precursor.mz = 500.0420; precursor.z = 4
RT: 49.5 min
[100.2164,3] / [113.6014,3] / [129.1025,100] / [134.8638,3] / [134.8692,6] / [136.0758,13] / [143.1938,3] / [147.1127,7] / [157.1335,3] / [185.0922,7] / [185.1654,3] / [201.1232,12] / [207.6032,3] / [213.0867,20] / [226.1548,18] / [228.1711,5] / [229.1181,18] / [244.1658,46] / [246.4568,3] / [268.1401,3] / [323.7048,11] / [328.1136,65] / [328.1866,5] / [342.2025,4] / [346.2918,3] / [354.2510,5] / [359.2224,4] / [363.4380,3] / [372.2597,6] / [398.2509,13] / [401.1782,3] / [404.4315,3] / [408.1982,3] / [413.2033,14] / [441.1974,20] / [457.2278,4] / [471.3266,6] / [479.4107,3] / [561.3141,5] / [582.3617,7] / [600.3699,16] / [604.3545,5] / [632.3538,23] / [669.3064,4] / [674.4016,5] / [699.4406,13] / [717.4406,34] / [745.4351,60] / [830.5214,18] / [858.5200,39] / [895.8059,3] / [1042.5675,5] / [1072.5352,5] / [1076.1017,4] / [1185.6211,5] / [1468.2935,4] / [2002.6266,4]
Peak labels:
129.1025	y(1)-H2O+
136.0758	Imm-Y
147.1127	y(1)+
226.1548	y(2)-H2O+
244.1658	y(2)+
328.1136	PDD internal
328.1866	DLV internal
342.2025	LVE internal
354.2510	y(3)-H2O+
372.2597	y(3)+
398.2509	b(4)+
441.1974	LPDD internal
457.2278	DLVE internal
471.3266	y(4)+
561.3141	y(10)-H2O++
582.3617	y(5)-H2O+
600.3699	y(5)+
669.3064	PDDLVE internal
674.4016	b(6)+
699.4406	y(6)+
717.4406	a(7)+
745.4351	b(7)+
830.5214	a(8)+
858.5200	b(8)+
1042.5675	y(9)+
1185.6211	b(11)+
Likeliest peptide: IGARIYALPDDLVEVKPK
Probability: 0.99
Next best: none
PTMs: none
Formula: C92H153N23O26
Calculated monoisotopic mass: 1996.1357 Da
Bonds covered: 12 of 17
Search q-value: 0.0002
Protein's organism: Mus musculus
Residues whose order the peaks leave open: I1-R4, I5-Y6

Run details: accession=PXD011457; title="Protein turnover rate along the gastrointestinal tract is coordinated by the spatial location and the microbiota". Sample: Mus musculus. Conditions of this sample: treatment: germ-free. The protease here was trypsin. Note that fragmentation was by HCD.